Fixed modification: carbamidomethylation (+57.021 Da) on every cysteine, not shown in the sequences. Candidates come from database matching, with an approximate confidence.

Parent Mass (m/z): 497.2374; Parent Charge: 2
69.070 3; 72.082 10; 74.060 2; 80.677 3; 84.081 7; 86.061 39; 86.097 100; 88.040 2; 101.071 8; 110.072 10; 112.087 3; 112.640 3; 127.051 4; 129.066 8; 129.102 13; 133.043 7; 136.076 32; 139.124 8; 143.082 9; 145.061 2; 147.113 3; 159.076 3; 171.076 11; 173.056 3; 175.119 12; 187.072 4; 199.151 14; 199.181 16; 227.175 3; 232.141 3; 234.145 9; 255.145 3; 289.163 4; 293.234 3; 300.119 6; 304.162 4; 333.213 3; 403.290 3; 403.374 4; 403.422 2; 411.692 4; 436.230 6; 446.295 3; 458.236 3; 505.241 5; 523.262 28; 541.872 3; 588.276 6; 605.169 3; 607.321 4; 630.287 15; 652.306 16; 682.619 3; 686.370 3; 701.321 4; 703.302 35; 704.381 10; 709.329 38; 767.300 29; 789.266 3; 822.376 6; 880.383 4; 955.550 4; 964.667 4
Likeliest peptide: ILDM(+15.99)SENR
ID confidence: 0.98
Competing matches: none close
Modifications: oxidation on M4; Formula: C39H68N12O16S; Theoretical neutral mass: 992.4597 Da; Error: +0.6 ppm; Cleavages seen: 5 of 7; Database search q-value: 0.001; From protein: Spectrin alpha chain (A0A5K4F8H0); Residues: 1695-1702
Assignments: 175.119 y1, 289.163 y2, 505.241 y4, 767.300 y6, 880.383 y7, 227.175 b2, 588.276 y5-CH4SO, 703.302 y6-CH4SO, 199.181 a2, 86.097 L/I immonium, 88.040 D immonium, 112.087 R-NH3 immonium

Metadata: Source organism: Schistosoma mansoni. Protease: trypsin.